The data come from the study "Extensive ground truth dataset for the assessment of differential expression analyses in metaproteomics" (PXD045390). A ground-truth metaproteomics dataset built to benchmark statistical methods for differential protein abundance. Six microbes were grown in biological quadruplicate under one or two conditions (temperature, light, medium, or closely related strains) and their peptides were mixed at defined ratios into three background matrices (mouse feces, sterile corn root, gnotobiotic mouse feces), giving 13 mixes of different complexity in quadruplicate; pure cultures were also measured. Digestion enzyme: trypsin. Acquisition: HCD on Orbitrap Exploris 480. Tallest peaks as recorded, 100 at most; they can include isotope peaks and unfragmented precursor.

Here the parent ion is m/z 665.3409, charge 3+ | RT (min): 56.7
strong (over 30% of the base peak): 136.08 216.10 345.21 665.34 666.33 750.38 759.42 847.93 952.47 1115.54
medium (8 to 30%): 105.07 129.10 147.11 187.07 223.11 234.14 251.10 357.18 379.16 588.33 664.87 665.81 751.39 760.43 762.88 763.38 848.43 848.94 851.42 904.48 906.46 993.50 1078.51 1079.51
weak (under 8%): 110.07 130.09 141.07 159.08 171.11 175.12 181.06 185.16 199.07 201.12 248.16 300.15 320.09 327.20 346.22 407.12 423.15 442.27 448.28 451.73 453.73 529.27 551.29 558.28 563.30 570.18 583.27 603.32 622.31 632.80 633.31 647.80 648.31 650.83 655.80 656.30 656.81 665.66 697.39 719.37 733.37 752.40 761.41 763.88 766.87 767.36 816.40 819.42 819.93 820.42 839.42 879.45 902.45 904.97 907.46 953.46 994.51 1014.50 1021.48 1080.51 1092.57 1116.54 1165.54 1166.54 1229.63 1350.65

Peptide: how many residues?
Its length is 19 residues.

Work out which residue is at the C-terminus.
K, lysine.

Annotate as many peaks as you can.
665.34 p+++; 136.08 Y immonium; 345.21 y3+; 847.93 y16++; 848.43 y16++ isotope; 762.88 y14++; 751.39 y7+; 763.38 y14++ isotope; 147.11 y1+; 357.18 b4+; 588.33 y6+; 187.07 b2+; 129.10 y1-H2O+; 993.50 y9+; 848.94 y16++ 2nd isotope; 904.48 y17++; 819.42 y15++; 819.93 y15++ isotope; 159.08 a2+; 622.31 b12++; 130.09 y1-NH3+; 346.22 y3+ isotope; 719.37 y13++; 1229.63 y11+; 902.45 b9+; 603.32 y17+++; 767.36 b15-NH3++; 994.51 y9+ isotope; 110.07 H immonium; 766.87 b15-H2O++; 558.28 b11++; 1092.57 y10+; 839.42 y16-NH3++; 752.40 y7+ isotope; 879.45 y8+; 451.73 b9++; 650.83 y12++; 248.16 y2+; 300.15 b3+; 816.40 b16-H2O++; 820.42 y15++ 2nd isotope; 763.88 y14++ 2nd isotope; 327.20 y3-H2O+; 953.46 y18-NH3++

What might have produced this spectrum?
ADLGISHAHVNQYGSVPTK, 99%
Probably co-isolated: YSGDM(ox)PVDTLSK [z=2] - 234.14 y2+; 251.10 b2+; 423.15 b4+; 448.28 y4+; 563.30 y5+; 570.18 b5+; 759.42 y7+; 906.46 y8+; 1078.51 y10+; 1165.54 y11+